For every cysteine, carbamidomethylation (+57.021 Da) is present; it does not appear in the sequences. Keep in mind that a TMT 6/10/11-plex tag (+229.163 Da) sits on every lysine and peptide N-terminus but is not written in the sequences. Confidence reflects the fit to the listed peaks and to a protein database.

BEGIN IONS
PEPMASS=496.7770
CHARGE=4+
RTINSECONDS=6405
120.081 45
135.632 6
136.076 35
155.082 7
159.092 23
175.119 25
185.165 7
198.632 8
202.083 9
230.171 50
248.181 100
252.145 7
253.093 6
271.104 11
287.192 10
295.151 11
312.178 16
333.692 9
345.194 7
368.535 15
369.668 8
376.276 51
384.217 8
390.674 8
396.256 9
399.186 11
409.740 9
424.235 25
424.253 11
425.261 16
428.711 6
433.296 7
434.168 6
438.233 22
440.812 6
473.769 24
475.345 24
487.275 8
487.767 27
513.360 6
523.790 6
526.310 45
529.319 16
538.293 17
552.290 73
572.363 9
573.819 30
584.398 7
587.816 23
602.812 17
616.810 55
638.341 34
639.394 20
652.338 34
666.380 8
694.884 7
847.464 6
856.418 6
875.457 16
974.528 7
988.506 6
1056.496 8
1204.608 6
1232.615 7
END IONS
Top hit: RESSWVEELLTLHR [0.99]
Precursor error: +2.4 ppm; Intensity explained: 37%; Bond coverage: 10 of 13; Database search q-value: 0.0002; Protein: Ectonucleotide pyrophosphatase/phosphodiesterase family member 1 (Enpp1, P06802); Residues: 854-867; Neutral mass: 1983.079 Da; Order not shown by the fragments: R1-S4
Peak annotations:
175.119 → y1+
312.178 → y2+
425.261 → y3+
526.310 → y4+
639.394 → y5+
345.194 → b4++
875.457 → b5+
438.233 → b5++
974.528 → b6+
487.767 → b6++
552.290 → b7++
1232.615 → b8+
616.810 → b8++
295.151 → y2-NH3+
847.464 → a5+
159.092 → W immonium
230.171 → intact tag

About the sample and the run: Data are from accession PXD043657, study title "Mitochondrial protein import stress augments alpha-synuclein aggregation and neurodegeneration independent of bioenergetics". The sample analysed here came from Mus musculus. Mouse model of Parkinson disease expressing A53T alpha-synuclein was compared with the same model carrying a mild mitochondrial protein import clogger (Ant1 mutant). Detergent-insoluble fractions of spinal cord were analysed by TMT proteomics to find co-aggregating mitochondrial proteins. The protease used was trypsin. MS/MS acquired on Orbitrap Fusion Lumos.